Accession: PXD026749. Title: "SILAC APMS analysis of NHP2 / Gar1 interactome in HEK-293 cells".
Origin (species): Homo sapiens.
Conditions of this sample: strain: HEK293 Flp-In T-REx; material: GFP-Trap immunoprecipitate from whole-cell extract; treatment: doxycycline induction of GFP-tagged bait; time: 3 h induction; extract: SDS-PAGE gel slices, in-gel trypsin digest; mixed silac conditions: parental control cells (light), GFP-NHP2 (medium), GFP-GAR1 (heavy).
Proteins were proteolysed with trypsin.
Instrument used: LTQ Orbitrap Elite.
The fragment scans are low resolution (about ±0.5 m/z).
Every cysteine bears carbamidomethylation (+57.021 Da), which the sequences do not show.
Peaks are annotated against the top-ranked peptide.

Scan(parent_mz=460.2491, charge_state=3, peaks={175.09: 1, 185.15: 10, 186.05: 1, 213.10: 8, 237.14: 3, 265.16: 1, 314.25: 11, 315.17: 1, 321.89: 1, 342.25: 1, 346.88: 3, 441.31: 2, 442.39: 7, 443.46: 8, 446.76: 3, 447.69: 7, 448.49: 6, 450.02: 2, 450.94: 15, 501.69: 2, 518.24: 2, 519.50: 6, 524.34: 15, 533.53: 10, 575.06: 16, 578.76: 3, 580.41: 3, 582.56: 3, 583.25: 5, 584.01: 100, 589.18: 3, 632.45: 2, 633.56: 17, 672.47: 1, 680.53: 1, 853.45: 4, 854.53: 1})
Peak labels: y9^2+ (584.01); y10^2+ (633.56); y9-H2O^2+ (575.06); b9-H2O^2+ (524.34); y2 (314.25); a2 (185.15); b9^2+ (533.53); b2 (213.10); y8^2+ (519.50)
Match: LVELLMHNDYK[Label:2H(4)] (confidence 99%)
Monoisotopic mass: 1377.7264 Da; Matched intensity: 67%; Cleavages seen: 4 of 10; Order not shown by the fragments: L4-D9, Y10-K11